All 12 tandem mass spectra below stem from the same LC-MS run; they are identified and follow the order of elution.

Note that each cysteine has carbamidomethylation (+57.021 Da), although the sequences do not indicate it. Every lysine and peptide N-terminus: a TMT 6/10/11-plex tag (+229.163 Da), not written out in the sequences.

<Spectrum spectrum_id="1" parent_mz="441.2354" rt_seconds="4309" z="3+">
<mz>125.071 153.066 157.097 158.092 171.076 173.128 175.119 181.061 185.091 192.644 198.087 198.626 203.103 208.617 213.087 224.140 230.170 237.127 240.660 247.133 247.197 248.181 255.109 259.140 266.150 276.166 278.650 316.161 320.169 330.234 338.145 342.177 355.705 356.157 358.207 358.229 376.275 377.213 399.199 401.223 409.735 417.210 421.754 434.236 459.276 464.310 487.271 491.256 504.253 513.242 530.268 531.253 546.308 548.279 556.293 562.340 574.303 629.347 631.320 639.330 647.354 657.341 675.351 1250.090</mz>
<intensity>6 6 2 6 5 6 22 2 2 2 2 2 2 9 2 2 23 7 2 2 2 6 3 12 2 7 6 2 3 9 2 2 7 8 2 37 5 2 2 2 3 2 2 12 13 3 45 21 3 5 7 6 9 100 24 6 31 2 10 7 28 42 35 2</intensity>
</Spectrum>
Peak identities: 175.119: y1, 276.166: y2, 377.213: y3, 434.236: y4, 491.256: y5, 548.279: y6, 358.229: b1, 487.271: b2, 574.303: b3, 675.351: b4, 158.092: y1-NH3, 259.140: y2-NH3, 417.210: y4-NH3, 208.617: y4-H2O²⁺, 237.127: y5-H2O²⁺, 530.268: y6-H2O, 531.253: y6-NH3, 556.293: b3-H2O, 657.341: b4-H2O, 330.234: a1, 459.276: a2, 546.308: a3, 647.354: a4, 157.097: int VG, 185.091: int TT-H2O, 203.103: int TT, 230.170: intact tag
Assignment: QESTVGGGTTR - high
Explained intensity: 79%
Order not shown by the fragments: none

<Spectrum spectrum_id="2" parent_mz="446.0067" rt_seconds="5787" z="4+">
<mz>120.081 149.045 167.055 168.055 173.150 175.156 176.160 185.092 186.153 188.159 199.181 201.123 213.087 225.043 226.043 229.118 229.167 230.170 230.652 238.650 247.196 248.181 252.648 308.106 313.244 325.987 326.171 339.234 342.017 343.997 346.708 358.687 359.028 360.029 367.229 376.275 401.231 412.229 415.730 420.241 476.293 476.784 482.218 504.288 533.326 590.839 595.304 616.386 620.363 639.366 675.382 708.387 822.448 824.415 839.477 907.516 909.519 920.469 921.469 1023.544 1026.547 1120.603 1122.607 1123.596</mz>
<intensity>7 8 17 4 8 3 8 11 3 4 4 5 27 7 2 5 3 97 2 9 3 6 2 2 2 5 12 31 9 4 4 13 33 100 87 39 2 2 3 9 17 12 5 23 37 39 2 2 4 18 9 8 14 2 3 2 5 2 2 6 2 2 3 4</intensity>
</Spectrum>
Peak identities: 376.275: y1, 346.708: y3²⁺, 839.477: y4, 420.241: y4²⁺, 476.784: y5²⁺, 533.326: y6²⁺, 590.839: y7²⁺, 639.366: y8²⁺, 367.229: b1, 504.288: b2, 252.648: b2²⁺, 358.687: b4²⁺, 675.382: y3-NH3, 822.448: y4-NH3, 339.234: a1, 476.293: a2, 185.092: int PD-CO, 201.123: int DL-CO, 213.087: int PD, 229.118: int DL, 308.106: int FC, 326.171: int PDL, 120.081: imm(F), 230.170: intact tag
Assignment: HHPDLIFCRK - high
Explained intensity: 63%
Order not shown by the fragments: C8-R9

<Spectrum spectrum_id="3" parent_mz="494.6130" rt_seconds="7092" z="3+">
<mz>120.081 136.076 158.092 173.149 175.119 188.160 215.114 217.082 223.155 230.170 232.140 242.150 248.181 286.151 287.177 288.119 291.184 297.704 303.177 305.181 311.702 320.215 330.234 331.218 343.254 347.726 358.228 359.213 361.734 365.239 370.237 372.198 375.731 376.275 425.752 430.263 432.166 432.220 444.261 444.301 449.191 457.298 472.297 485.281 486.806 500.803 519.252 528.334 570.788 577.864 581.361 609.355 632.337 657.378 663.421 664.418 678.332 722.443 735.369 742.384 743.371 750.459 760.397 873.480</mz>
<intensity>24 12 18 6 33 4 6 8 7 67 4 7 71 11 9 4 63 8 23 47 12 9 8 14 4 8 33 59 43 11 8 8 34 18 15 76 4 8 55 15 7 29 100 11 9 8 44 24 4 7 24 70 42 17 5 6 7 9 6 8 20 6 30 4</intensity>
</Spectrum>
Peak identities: 175.119: y1, 232.140: y2, 303.177: y3, 432.220: y4, 519.252: y5, 632.337: y6, 760.397: y7, 873.480: y8, 359.213: b1, 472.297: b2, 609.355: b3, 305.181: b3²⁺, 722.443: b4, 425.752: b5²⁺, 158.092: y1-NH3, 215.114: y2-NH3, 286.151: y3-NH3, 742.384: y7-H2O, 743.371: y7-NH3, 331.218: a1, 444.301: a2, 581.361: a3, 217.082: int SE, 242.150: int LQ, 288.119: int SEA, 230.170: intact tag
Assignment: ELHLQISEAGR - high
Explained intensity: 50%
Order not shown by the fragments: none

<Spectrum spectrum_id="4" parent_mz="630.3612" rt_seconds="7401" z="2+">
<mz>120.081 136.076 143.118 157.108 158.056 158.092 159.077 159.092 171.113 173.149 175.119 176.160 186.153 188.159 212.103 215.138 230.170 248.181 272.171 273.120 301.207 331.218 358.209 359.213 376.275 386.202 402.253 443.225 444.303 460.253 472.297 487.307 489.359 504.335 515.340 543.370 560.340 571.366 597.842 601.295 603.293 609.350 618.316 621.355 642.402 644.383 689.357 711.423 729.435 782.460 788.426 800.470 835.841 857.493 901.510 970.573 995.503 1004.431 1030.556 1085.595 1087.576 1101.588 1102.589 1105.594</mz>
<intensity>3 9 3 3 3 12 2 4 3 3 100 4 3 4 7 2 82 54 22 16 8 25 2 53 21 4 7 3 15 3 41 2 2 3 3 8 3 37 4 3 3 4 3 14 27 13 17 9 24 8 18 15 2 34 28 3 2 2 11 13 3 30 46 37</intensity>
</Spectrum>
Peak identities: 175.119: y1, 460.253: y4, 618.316: y6, 689.357: y7, 788.426: y8, 901.510: y9, 359.213: b1, 472.297: b2, 571.366: b3, 642.402: b4, 729.435: b5, 800.470: b6, 857.493: b7, 970.573: b8, 1085.595: b9, 157.108: y1-H2O, 158.092: y1-NH3, 273.120: y2-NH3, 386.202: y3-NH3, 443.225: y4-NH3, 601.295: y6-NH3, 711.423: b5-H2O, 782.460: b6-H2O, 331.218: a1, 444.303: a2, 543.370: a3, 621.355: precursor-H2O²⁺, 143.118: int VA-CO, 159.077: int AS, 171.113: int VA, 230.170: intact tag
Assignment: ELVASAGLDR - high
Explained intensity: 66%
Order not shown by the fragments: none

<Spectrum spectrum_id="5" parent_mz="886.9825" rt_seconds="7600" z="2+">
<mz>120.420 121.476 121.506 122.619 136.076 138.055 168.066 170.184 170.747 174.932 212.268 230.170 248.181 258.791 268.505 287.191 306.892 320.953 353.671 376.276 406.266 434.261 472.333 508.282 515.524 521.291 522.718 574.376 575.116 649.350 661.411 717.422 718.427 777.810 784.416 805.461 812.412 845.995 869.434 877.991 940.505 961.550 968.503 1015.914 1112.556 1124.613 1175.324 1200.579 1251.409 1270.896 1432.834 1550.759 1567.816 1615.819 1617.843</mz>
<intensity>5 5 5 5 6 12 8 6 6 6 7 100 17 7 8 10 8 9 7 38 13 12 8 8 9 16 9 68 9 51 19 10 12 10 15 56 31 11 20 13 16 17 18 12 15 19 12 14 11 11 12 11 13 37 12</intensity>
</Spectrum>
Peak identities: 376.276: y1, 574.376: y3, 661.411: y4, 718.427: y5, 805.461: y6, 961.550: y8, 1124.613: y9, 287.191: b1, 434.261: b2, 521.291: b3, 649.350: b4, 812.412: b5, 869.434: b6, 968.503: b7, 1112.556: b9, 406.266: a2, 784.416: a5, 940.505: a7, 136.076: imm(Y), 230.170: intact tag
Assignment: GFSQYGVSGSPTK - high
Explained intensity: 61%
Order not shown by the fragments: P11-T12

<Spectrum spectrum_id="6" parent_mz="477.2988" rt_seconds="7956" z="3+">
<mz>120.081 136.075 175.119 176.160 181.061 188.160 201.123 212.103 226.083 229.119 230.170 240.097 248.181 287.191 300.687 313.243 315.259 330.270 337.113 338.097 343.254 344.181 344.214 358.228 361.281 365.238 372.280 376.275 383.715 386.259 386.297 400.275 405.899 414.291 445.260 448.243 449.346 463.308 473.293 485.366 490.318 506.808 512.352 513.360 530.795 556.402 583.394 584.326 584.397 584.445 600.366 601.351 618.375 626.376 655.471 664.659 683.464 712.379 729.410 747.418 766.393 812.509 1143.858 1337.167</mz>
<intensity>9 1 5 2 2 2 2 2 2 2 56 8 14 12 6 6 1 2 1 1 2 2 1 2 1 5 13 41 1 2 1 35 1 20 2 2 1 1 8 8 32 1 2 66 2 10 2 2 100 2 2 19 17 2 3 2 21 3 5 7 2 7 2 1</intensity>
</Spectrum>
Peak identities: 376.275: y1, 490.318: y2, 618.375: y3, 747.418: y4, 287.191: b1, 400.275: b2, 513.360: b3, 584.397: b4, 683.464: b5, 812.509: b6, 473.293: y2-NH3, 600.366: y3-H2O, 601.351: y3-NH3, 729.410: y4-H2O, 506.808: y7-H2O²⁺, 372.280: a2, 485.366: a3, 556.402: a4, 655.471: a5, 201.123: int VE-CO, 229.119: int VE, 230.170: intact tag
Assignment: GILAVEQNK - high
Explained intensity: 78%
Order not shown by the fragments: none

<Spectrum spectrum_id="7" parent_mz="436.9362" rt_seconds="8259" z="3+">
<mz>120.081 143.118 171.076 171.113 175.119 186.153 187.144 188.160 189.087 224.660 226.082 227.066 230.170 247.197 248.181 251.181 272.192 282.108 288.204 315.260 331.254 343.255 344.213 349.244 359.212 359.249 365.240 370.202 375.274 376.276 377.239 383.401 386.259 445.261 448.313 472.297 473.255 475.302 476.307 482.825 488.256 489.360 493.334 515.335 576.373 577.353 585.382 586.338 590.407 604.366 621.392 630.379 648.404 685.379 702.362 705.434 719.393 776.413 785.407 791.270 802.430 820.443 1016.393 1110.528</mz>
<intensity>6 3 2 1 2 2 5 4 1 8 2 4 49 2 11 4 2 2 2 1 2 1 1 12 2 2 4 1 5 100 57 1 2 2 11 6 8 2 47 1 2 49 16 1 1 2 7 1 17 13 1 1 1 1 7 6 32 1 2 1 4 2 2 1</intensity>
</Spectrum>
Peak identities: 376.276: y1, 489.360: y2, 590.407: y3, 705.434: y4, 377.239: b1, 476.307: b2, 604.366: b3, 719.393: b4, 820.443: b5, 359.249: y1-NH3, 344.213: y4-H2O²⁺, 702.362: b4-NH3, 802.430: b5-H2O, 349.244: a1, 448.313: a2, 576.373: a3, 120.081: imm(F), 230.170: intact tag
Assignment: FVQDTLK - high
Explained intensity: 75%
Order not shown by the fragments: none

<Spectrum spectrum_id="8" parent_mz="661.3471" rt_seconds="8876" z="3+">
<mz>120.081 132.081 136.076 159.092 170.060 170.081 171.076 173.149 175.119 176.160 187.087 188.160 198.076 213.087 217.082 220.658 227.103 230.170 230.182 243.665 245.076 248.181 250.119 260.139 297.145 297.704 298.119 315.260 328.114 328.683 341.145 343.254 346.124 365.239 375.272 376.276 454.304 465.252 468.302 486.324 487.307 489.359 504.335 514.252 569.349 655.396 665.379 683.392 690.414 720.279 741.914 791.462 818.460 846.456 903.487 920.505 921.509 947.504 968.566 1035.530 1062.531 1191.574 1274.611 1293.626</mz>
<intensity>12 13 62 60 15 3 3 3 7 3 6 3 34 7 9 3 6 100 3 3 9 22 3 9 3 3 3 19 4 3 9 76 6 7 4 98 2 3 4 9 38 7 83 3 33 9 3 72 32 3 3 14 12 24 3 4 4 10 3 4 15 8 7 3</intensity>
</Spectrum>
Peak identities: 376.276: y1, 504.335: y2, 690.414: y3, 791.462: y4, 920.505: y5, 1035.530: y6, 343.254: b1, 569.349: b3, 683.392: b4, 846.456: b5, 947.504: b6, 1062.531: b7, 1191.574: b8, 486.324: y2-H2O, 487.307: y2-NH3, 665.379: b4-H2O, 1274.611: b9-H2O, 315.260: a1, 655.396: a4, 818.460: a5, 217.082: int TD, 227.103: int PE, 245.076: int DE, 328.114: int TDE-H2O, 341.145: int PEN, 346.124: int TDE, 720.279: int PENYTD, 136.076: imm(Y), 159.092: imm(W), 230.170: intact tag, 921.509: y5 isotope
Assignment: LPENYTDETWQK - high
Explained intensity: 80%
Order not shown by the fragments: P2-E3

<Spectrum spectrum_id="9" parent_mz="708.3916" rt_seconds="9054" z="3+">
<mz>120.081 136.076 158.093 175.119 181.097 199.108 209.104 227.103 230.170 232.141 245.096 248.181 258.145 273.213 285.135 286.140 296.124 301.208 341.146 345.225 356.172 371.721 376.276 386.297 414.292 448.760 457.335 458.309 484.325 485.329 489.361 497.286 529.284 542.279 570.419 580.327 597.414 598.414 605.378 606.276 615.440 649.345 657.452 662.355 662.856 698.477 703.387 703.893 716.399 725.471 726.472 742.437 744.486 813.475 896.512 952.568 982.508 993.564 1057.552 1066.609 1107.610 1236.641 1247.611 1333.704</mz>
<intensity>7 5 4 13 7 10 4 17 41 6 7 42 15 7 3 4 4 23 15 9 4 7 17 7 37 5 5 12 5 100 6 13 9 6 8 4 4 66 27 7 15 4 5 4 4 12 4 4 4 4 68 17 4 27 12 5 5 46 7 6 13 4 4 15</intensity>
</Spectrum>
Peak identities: 175.119: y1, 232.141: y2, 345.225: y3, 458.309: y4, 605.378: y5, 742.437: y6, 371.721: y6²⁺, 813.475: y7, 529.284: y9²⁺, 301.208: b1, 414.292: b2, 485.329: b3, 598.414: b4, 726.472: b5, 952.568: b7, 1066.609: b8, 158.093: y1-NH3, 896.512: y8-CH4SO, 993.564: y9-CH4SO, 497.286: y9-CH4SO²⁺, 1107.610: y10-CH4SO, 1333.704: y12-CH4SO, 273.213: a1, 386.297: a2, 457.335: a3, 570.419: a4, 698.477: a5, 199.108: int PE-CO, 209.104: int AH, 227.103: int PE, 245.096: int PM[Oxidation], 285.135: int HF, 341.146: int PEN, 356.172: int AHF, 120.081: imm(F), 230.170: intact tag
Assignment: AIALQPENPM[Oxidation]AHFLLGR - high
Explained intensity: 77%
Order not shown by the fragments: P6-E7, P9-M10

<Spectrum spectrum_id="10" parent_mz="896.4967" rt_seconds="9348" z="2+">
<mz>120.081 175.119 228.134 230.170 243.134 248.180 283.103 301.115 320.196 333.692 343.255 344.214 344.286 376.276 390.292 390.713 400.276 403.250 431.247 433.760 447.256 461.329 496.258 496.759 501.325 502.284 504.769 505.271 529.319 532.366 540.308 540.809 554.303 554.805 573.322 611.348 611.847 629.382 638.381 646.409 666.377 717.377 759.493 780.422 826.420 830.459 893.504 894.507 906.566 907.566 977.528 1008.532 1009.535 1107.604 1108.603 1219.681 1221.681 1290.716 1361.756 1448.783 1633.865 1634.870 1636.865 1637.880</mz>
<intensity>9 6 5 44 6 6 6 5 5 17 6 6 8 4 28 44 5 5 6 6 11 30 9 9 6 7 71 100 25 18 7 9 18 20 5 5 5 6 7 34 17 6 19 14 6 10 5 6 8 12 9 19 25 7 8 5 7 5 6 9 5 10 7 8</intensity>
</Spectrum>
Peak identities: 175.119: y1, 1219.681: y11, 1290.716: y12, 1361.756: y13, 1448.783: y14, 344.214: b1, 431.247: b2, 502.284: b3, 573.322: b4, 717.377: b6, 830.459: b7, 977.528: b8, 403.250: a2, 120.081: imm(F), 230.170: intact tag
Assignment: NSAASGLFIQAIQSR - fairly high
Explained intensity: 16%
Order not shown by the fragments: S5-G6, I9-S14

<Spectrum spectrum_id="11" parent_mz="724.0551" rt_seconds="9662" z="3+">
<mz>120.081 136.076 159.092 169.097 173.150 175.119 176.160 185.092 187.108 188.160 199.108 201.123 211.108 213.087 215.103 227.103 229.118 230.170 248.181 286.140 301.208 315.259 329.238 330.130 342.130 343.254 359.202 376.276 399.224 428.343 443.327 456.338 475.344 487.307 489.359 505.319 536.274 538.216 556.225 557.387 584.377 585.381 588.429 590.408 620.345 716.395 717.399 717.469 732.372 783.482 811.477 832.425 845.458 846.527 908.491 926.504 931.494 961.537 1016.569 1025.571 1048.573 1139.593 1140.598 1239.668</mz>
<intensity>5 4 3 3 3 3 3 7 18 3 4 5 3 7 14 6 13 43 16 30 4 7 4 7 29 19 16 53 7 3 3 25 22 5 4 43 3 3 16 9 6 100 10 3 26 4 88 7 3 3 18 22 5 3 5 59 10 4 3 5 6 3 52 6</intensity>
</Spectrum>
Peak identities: 376.276: y1, 505.319: y2, 620.345: y3, 717.399: y4, 359.202: y4²⁺, 832.425: y5, 931.494: y6, 343.254: b1, 456.338: b2, 585.381: b3, 811.477: b5, 926.504: b6, 1025.571: b7, 1140.598: b8, 1239.668: b9, 487.307: y2-H2O, 908.491: b6-H2O, 315.259: a1, 428.343: a2, 557.387: a3, 783.482: a5, 185.092: int DP-CO, 187.108: int DV-CO, 199.108: int EP-CO, 213.087: int DP, 215.103: int DV, 227.103: int EP, 330.130: int DVD, 342.130: int PED, 556.225: int PEDVD, 230.170: intact tag
Assignment: LLEPEDVDVVDPDEK - high
Explained intensity: 79%
Order not shown by the fragments: P4-E5

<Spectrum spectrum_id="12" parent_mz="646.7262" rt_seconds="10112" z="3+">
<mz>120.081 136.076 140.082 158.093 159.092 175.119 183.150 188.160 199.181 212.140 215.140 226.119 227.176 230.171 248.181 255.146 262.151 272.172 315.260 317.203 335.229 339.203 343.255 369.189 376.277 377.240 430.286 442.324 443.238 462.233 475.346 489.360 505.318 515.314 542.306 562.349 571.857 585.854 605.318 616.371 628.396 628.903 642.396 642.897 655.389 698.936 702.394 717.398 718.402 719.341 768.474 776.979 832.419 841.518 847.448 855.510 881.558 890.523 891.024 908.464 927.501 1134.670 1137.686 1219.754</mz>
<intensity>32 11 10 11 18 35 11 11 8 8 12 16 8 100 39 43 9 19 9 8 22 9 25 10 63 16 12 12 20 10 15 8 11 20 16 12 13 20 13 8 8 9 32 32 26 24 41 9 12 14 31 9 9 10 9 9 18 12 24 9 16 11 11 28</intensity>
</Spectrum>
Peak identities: 175.119: y1, 272.172: y2, 443.238: y4, 542.306: y5, 655.389: y6, 768.474: y7, 881.558: y8, 1219.754: y11, 377.240: b1, 585.854: b7²⁺, 642.396: b8²⁺, 698.936: b9²⁺, 776.979: b11²⁺, 158.093: y1-NH3, 255.146: y2-NH3, 369.189: y3-NH3, 702.394: b3-NH3, 927.501: b5-NH3, 339.203: int PQL, 120.081: imm(F), 159.092: imm(W), 230.171: intact tag, 642.897: b8²⁺ isotope
Assignment: FWRPQLLLLVGNPR - high
Explained intensity: 52%
Order not shown by the fragments: W2-R3, P4-L6

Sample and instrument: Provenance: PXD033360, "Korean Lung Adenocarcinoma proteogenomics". Sample organism: Homo sapiens. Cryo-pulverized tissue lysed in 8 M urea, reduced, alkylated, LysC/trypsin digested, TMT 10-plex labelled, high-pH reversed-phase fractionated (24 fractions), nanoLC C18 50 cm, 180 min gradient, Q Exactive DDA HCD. The sample: material: lung tissue; clinical group: never-smoker lung adenocarcinoma without EGFR or ALK alteration; extract: tryptic peptides, high-pH reversed-phase fraction, global proteome; fraction: 11. The sample was digested using trypsin. The spectra come from Q Exactive, and fragmentation was by HCD.